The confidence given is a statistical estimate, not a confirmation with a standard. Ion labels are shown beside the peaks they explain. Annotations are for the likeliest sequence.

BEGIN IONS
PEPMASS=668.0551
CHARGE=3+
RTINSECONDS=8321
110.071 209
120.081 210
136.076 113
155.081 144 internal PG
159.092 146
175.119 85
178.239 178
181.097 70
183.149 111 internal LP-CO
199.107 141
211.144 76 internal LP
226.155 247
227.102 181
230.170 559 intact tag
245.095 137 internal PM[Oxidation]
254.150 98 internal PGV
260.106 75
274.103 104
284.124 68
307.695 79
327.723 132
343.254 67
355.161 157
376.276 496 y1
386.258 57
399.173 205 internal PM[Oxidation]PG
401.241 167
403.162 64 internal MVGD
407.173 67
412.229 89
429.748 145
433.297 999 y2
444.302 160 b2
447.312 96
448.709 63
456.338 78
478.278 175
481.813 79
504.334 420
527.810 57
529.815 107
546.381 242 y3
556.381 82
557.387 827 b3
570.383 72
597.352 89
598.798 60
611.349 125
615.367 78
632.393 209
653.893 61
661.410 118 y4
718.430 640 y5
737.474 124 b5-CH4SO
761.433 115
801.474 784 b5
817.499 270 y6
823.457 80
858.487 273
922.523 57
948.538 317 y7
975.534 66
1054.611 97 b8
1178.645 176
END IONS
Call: [TMT6plex]-TLLPM[Oxidation]PGVMVGDIGK[TMT6plex] - 98%
PTMs: a TMT 6/10/11-plex tag on the N-terminus, oxidation on M5 and a TMT 6/10/11-plex tag on K15
Chemical formula: C84[13C]8H158N18[15N]2O24S2
Monoisotopic mass: 2001.1408 Da
Precursor error: +1.3 ppm
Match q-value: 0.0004
Source protein: Acyl-coenzyme A oxidase (ACOX3, A0ABI7Z2U2)
Protein's organism: Felis catus
Observed mass: 2001.143 Da

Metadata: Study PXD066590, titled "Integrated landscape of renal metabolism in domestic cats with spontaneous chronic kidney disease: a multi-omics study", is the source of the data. Organism of origin: Felis catus. Protease for the digest: trypsin. The instrument used was Orbitrap Fusion Lumos.